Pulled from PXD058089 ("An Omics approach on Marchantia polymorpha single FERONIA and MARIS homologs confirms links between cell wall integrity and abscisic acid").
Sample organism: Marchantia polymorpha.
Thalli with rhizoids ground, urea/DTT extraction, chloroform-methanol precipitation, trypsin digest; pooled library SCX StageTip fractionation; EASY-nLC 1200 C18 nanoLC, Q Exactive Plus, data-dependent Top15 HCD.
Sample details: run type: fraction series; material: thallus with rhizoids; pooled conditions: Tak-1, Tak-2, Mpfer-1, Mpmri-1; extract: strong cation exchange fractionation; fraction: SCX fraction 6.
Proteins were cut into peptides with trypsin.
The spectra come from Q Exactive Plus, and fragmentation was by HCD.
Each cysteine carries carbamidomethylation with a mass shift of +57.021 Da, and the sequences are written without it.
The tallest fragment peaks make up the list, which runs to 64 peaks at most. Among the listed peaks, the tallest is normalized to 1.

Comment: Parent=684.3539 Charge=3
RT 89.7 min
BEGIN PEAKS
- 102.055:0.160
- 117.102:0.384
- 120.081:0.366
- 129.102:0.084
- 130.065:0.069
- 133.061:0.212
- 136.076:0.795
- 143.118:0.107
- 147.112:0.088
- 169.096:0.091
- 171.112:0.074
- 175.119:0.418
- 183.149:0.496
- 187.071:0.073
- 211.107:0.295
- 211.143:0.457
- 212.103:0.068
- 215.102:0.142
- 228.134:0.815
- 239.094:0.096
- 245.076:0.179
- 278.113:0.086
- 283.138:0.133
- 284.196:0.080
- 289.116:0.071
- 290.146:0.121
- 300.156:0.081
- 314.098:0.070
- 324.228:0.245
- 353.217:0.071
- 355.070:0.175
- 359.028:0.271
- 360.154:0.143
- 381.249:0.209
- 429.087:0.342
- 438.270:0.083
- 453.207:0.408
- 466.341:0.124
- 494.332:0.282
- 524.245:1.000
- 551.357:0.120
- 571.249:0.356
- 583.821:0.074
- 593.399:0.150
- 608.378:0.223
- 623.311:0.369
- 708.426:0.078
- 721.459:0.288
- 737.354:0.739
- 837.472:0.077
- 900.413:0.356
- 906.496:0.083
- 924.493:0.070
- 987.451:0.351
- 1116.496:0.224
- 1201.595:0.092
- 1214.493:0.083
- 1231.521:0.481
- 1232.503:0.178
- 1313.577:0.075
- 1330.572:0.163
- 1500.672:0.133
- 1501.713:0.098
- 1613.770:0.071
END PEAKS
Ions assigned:
- immonium E, 102.055
- immonium Y, 136.076
- internal IG-CO, 143.118
- internal IG, 171.112
- y1, 175.119
- internal PI-CO, 183.149
- b2-NH3, 211.107
- internal PI, 211.143
- internal VD, 215.102
- b2, 228.134
- internal DE, 245.076
- internal YN, 278.113
- internal IIG, 284.196
- y2, 290.146
- internal PII, 324.228
- internal PIIG, 381.249
- b4, 438.270
- y3, 453.207
- internal PIIGL, 494.332
- y4, 524.245
- b5, 551.357
- internal PIIGLV, 593.399
- b6, 608.378
- y5, 623.311
- b7, 721.459
- y6, 737.354
- y7, 900.413
- y8, 987.451
- y9, 1116.496
- y10-NH3, 1214.493
- y10, 1231.521
- y11-NH3, 1313.577
- y11, 1330.572
- y13, 1500.672
- y14, 1613.770
Top candidate: VQPIIGLVDESYNVAYDR [firm, 99%]
Mass error: +1.3 ppm
Bond coverage: 15 of 17
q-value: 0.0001
Precursor neutral mass: 2050.040 Da
Order not shown by the fragments: V1-Q2, P3-I4